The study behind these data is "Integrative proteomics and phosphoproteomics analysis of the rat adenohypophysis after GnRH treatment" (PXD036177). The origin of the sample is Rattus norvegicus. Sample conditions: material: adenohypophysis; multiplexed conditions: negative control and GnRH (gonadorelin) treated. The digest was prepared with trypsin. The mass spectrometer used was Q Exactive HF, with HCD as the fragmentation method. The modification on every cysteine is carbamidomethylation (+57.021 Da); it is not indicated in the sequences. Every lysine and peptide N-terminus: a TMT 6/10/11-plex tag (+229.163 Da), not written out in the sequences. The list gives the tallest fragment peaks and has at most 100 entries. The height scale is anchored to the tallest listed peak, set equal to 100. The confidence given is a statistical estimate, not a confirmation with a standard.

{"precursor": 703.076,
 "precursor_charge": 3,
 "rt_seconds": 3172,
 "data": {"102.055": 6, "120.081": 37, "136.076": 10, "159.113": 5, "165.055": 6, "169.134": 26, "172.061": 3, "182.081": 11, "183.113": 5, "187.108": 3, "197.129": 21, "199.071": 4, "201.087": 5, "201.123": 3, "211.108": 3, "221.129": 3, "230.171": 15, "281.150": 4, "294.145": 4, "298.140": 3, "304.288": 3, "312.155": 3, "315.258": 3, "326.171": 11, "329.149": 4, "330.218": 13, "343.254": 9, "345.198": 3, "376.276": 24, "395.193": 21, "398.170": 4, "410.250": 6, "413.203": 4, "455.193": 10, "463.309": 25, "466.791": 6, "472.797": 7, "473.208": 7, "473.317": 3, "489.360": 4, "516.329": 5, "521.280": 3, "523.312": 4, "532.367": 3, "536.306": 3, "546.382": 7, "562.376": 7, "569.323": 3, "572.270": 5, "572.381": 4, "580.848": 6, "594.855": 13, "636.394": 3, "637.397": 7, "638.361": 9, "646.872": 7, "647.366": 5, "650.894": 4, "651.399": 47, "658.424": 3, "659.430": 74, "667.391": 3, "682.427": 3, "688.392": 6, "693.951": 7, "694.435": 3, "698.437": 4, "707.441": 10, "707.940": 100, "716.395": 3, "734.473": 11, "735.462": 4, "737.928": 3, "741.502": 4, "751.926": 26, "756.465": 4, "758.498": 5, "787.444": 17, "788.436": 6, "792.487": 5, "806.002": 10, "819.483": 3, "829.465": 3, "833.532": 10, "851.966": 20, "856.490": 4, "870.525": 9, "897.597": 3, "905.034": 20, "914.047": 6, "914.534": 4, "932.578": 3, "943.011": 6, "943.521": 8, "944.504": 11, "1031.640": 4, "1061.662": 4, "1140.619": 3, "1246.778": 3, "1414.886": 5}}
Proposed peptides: {"DLEKPFLLPVESVY": "99%"}
Modifications: only the fixed ones
Theoretical neutral mass: 2106.2018 Da
Share of listed intensity explained: 35%
Cleavages seen: 10 of 13
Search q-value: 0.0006
Measured neutral mass: 2106.206 Da
Peptide ends: one end was not made by the enzyme
What each peak is:
182.08,y1
281.15,y2
345.20,b1
472.80,b4^2
594.86,b6^2
651.40,b7^2
1414.89,b8
707.94,b8^2
756.47,b9^2
806.00,b10^2
870.53,b11^2
914.05,b12^2
569.32,b3-H2O
905.03,b12-H2O^2
326.17,internal PVE
413.20,internal PVES
102.06,immonium E
120.08,immonium F
136.08,immonium Y
230.17,whole tag